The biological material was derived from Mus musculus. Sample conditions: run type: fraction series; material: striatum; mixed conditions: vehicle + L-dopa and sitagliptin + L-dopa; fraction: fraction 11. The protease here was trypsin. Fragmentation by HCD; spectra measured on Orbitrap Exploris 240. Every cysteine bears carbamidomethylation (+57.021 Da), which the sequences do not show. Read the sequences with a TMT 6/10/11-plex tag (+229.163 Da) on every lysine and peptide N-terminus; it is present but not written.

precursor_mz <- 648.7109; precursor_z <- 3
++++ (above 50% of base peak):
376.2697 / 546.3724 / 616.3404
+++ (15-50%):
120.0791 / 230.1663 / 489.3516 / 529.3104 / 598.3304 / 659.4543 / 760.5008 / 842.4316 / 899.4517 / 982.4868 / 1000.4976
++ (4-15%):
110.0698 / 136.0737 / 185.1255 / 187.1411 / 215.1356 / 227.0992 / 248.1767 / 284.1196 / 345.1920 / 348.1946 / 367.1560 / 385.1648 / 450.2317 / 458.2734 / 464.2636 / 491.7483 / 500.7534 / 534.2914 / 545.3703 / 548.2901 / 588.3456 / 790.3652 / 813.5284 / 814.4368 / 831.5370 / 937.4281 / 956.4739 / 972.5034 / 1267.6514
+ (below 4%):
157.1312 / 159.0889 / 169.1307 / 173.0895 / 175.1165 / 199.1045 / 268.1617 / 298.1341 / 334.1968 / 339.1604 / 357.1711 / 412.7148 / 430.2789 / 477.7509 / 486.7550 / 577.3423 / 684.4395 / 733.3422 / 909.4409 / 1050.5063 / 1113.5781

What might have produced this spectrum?
N(deam)LASPEGTLATLGLK (0.99)

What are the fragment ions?
376.2697 y1 | 489.3516 y2 | 546.3724 y3 | 659.4543 y4 | 760.5008 y5 | 831.5370 y6 | 345.1920 b1 | 458.2734 b2 | 529.3104 b3 | 616.3404 b4 | 842.4316 b6 | 899.4517 b7 | 1000.4976 b8 | 1113.5781 b9 | 813.5284 y6-H2O | 598.3304 b4-H2O | 982.4868 b8-H2O | 1267.6514 b11-H2O | 430.2789 a2 | 588.3456 a4 | 814.4368 a6 | 972.5034 a8 | 157.1312 int LA-CO | 173.0895 int AT | 185.1255 int LA | 187.1411 int TL-CO | 199.1045 int PE-CO | 215.1356 int TL | 227.0992 int PE | 284.1196 int PEG | 385.1648 int ASPE | 230.1663 cleaved tag

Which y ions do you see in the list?
y1, y2, y3, y4, y5 and y6.

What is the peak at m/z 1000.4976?
m/z: 1000.4976 | Ion: b8 | Description: the first 8 residues (NLASPEGT), charge 1+

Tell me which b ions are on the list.
b1, b2, b3, b4, b6, b7, b8 and b9.

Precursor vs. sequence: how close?
Theoretical m/z 648.7188; mass error -12.1 ppm.